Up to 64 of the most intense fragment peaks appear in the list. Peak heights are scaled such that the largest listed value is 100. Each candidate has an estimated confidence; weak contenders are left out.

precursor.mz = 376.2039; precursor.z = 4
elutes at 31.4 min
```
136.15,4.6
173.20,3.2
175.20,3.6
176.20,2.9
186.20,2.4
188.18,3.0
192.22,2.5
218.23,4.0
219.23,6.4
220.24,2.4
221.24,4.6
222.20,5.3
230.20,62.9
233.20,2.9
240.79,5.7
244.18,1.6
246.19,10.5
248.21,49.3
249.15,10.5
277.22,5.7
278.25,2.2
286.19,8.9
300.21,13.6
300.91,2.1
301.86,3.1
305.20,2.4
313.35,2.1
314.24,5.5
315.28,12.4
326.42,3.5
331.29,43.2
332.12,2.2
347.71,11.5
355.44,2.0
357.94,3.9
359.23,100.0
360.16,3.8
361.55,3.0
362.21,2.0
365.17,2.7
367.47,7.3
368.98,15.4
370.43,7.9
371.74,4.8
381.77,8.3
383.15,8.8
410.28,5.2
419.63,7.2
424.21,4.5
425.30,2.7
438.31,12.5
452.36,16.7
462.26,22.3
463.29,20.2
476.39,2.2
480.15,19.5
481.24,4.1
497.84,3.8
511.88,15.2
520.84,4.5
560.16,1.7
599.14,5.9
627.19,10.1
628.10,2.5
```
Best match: (+229.16)-TMHYIFPHAR (high)
Error: +0.1 ppm | Intensity explained: 32% | Cleavages seen: 9 of 9 | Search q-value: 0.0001 | Protein: Protein piccolo (Pclo, Q9QYX7) | Position in protein: 4415-4424 | Order not fixed by the main ion series: none
Assigned peaks: 136.15 Y immonium; 175.20 y1; 246.19 y2; 300.21 b3 2+; 331.29 b1; 347.71 y8 3+; 381.77 b4 2+; 383.15 y3; 438.31 b5 2+; 452.36 y7 2+; 462.26 b2; 480.15 y4; 481.24 y4 isotope; 511.88 b6 2+; 627.19 y5; 628.10 y5 isotope

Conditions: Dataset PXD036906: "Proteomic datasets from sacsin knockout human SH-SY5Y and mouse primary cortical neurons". The origin of the sample is Mus musculus. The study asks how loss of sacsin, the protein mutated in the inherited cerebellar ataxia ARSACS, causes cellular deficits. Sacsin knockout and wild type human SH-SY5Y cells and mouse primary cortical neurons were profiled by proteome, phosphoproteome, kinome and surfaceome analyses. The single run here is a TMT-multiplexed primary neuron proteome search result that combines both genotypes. The proteins were cleaved with trypsin. Peptide fragmentation: CID. Fragment tolerance: 0.5 m/z.